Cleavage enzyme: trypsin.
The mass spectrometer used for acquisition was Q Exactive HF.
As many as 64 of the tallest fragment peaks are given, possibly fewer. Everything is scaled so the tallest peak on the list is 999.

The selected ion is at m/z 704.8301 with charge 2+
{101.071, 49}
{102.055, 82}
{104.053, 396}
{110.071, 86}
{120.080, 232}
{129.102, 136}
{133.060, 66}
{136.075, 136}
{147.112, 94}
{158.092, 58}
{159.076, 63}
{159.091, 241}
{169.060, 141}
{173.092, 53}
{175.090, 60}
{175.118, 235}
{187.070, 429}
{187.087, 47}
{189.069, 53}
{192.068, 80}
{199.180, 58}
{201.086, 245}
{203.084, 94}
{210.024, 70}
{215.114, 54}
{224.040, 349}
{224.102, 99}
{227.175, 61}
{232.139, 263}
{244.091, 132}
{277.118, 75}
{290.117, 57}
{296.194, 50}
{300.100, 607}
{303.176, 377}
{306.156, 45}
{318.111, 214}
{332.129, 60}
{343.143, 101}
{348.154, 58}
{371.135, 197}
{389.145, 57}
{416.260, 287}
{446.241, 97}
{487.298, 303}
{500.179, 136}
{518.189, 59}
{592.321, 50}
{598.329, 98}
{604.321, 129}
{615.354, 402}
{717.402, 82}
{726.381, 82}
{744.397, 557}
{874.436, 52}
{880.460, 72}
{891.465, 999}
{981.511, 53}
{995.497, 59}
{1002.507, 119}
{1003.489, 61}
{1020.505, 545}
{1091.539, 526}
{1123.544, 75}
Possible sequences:
1. EGMAEFEQALAGR (almost certain, 99%)
Bonds covered: 11 of 12
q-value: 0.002
Neutral mass: 1407.646 Da
Assigned peaks: imm(Q) = 101.071, a1 = 102.055, imm(M) = 104.053, imm(F) = 120.080, y1-NH3 = 158.092, a2 = 159.076, b2-H2O = 169.060, internal AE-CO = 173.092, internal MA-CO = 175.090, y1 = 175.118, b2 = 187.070, internal GM = 189.069, internal AE = 201.086, internal MA = 203.084, y2-NH3 = 215.114, y2 = 232.139, internal EF = 277.118, a3 = 290.117, b3-H2O = 300.100, y3 = 303.176, b3 = 318.111, internal MAE = 332.129, internal AEF = 348.154, b4-H2O = 371.135, b4 = 389.145, y4 = 416.260, y5 = 487.298, b5-H2O = 500.179, b5 = 518.189, y6-NH3 = 598.329, y6 = 615.354, y7-H2O = 726.381, y7 = 744.397, y8-NH3 = 874.436, y8 = 891.465, y9-NH3 = 1003.489, y9 = 1020.505, y10 = 1091.539